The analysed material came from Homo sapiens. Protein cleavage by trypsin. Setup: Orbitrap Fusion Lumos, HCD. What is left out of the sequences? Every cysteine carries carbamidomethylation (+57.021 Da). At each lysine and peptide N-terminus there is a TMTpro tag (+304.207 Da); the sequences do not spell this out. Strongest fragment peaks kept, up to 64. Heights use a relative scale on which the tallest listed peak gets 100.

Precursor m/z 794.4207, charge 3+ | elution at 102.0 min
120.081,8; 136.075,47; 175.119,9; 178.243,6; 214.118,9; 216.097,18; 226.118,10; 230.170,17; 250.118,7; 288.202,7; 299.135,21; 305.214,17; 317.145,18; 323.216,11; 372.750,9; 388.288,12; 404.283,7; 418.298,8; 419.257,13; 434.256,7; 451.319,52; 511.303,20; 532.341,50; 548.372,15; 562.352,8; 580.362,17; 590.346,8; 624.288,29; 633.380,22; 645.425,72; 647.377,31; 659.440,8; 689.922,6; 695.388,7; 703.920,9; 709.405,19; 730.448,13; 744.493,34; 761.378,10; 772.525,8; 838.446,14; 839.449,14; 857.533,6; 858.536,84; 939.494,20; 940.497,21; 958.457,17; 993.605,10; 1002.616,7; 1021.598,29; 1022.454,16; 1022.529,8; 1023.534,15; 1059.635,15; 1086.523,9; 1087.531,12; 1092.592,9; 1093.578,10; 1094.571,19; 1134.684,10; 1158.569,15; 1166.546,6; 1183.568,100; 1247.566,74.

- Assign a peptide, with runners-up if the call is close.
  NLIVNYLPQNM(+15.99)TQDELR (confidence 99%)

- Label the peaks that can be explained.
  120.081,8 ?; 136.075,47 imm Y; 175.119,9 y1+; 178.243,6 ?; 214.118,9 ?; 216.097,18 ?; 226.118,10 ?; 230.170,17 ?; 250.118,7 ?; 288.202,7 y2+; 299.135,21 ?; 305.214,17 cleaved tag; 317.145,18 ?; 323.216,11 ?; 372.750,9 ?; 388.288,12 ?; 404.283,7 ?; 418.298,8 ?; 419.257,13 b1+; 434.256,7 ?; 451.319,52 ?; 511.303,20 ?; 532.341,50 b2+; 548.372,15 ?; 562.352,8 ?; 580.362,17 ?; 590.346,8 ?; 624.288,29 y10++; 633.380,22 ?; 645.425,72 b3+; 647.377,31 ?; 659.440,8 ?; 689.922,6 ?; 695.388,7 ?; 703.920,9 ?; 709.405,19 ?; 730.448,13 ?; 744.493,34 b4+; 761.378,10 y6+; 772.525,8 ?; 838.446,14 ?; 839.449,14 ?; 857.533,6 ?; 858.536,84 b5+; 939.494,20 ?; 940.497,21 ?; 958.457,17 y8-CH4SO+; 993.605,10 a6+; 1002.616,7 ?; 1021.598,29 b6+; 1022.454,16 y8+; 1022.529,8 ?; 1023.534,15 ?; 1059.635,15 ?; 1086.523,9 y9-CH4SO+; 1087.531,12 y9-CH4SO+ 13C; 1092.592,9 ?; 1093.578,10 ?; 1094.571,19 ?; 1134.684,10 b7+; 1158.569,15 ?; 1166.546,6 ?; 1183.568,100 y10-CH4SO+; 1247.566,74 y10+.

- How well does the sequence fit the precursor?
  Theoretical m/z 794.4200; mass error +0.9 ppm.